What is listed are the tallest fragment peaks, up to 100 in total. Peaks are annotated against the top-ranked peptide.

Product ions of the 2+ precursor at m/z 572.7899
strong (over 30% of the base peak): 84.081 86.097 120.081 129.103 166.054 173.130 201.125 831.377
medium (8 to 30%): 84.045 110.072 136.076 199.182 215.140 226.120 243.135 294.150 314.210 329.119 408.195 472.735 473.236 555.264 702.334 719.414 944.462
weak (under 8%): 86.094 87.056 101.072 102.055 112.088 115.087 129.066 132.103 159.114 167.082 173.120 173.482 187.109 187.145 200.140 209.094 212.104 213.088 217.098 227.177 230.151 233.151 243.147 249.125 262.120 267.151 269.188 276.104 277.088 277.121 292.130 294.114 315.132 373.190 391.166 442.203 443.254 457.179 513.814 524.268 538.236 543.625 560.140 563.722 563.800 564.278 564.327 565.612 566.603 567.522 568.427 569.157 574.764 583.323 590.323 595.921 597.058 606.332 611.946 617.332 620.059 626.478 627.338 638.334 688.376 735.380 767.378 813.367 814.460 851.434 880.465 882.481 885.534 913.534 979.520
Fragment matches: 86.097 imm L/I | 173.130 a2 | 201.125 b2 | 166.054 y1 | 84.081 imm K-NH3 | 831.377 y6 | 120.081 imm F | 702.334 y5 | 944.462 y7 | 555.264 y4 | 314.210 b3 | 243.135 int IE | 294.150 y2 | 408.195 y3 | 215.140 int IE-CO | 199.182 int LI-CO | 473.236 y7²⁺+i | 472.735 y7²⁺ | 84.045 imm E-H2O | 227.177 int LI | 243.147 int NK | 87.056 imm N | 564.278 precursor-NH3²⁺ | 813.367 y6-H2O | 443.254 b4 | 102.055 imm E | 851.434 b7 | 638.334 y5-CH4SO | 590.323 b5 | 391.166 y3-NH3 | 262.120 int FN | 538.236 y4-NH3 | 277.121 y2-NH3 | 230.151 y2-CH4SO | 880.465 y7-CH4SO | 767.378 y6-CH4SO
Candidates, best first: {"SLIEFFNKM[Oxidation]": "99%"}
Explained intensity: 64%; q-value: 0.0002; Source protein: Retinoblastoma-like protein 2 (RBL2, Q08999); Residues: 124-132; Organism: Homo sapiens

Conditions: Source organism: Homo sapiens. Experimental condition: run type: fraction series; strain: SK-N-MC expressing HLA-A*02:01; material: cells; health: Ewing sarcoma; treatment: interferon gamma; dose: 100 IU/mL; time: 24 h; extract: HLA class I peptides (bb7.2 immunoprecipitation); fraction: 1. Sample preparation did not include digestion with a protease. The fragmentation method was HCD, and the measurements were made on Orbitrap Fusion.